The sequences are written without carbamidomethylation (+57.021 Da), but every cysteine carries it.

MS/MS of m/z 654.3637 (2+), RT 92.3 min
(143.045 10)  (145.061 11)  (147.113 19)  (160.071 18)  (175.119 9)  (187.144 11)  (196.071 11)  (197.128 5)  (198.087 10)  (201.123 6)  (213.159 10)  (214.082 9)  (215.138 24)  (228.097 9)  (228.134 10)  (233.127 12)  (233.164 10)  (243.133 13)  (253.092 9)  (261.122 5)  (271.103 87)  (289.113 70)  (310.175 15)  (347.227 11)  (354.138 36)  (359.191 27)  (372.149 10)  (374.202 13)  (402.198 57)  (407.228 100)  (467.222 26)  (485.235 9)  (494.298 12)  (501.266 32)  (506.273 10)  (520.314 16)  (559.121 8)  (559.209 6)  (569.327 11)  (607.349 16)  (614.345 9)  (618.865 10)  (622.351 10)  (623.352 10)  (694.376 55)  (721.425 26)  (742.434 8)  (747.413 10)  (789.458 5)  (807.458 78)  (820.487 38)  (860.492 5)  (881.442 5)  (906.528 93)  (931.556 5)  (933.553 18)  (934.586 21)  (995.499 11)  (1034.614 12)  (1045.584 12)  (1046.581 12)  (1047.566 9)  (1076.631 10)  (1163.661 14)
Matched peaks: 407.228 -> y3 | 906.528 -> y8 | 271.103 -> b3-H2O | 807.458 -> y7 | 289.113 -> b3 | 402.198 -> b4 | 694.376 -> y6 | 501.266 -> b5 | 147.113 -> y1 | 607.349 -> y5 | 520.314 -> y4 | 310.175 -> y2 | 1163.661 -> y11 | 374.202 -> a4 | 145.061 -> b1 | 1076.631 -> y10 | 213.159 -> int IV | 614.345 -> b6 | 214.082 -> b2-H2O | 201.123 -> int LS | 261.122 -> a3 | 789.458 -> y7-H2O
Proposed sequence: [+43.0058]-TSGIVLSSLPYK, 99%
Matched intensity: 57% | Source protein: Dedicator of cytokinesis protein 8 (DOCK8, Q8NF50) | Precursor neutral mass: 1306.713 Da | Residues the ladder does not order: none

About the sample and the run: Sample organism: Homo sapiens. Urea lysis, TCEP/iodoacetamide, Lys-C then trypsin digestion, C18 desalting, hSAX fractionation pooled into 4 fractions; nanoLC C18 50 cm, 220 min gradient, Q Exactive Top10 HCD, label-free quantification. Sample details: strain: NB4; material: cells; medium: RPMI-1640; method: label-free nanoLC-MS/MS, Q Exactive, Top10 HCD. The digesting enzyme was trypsin. The fragmentation method was HCD.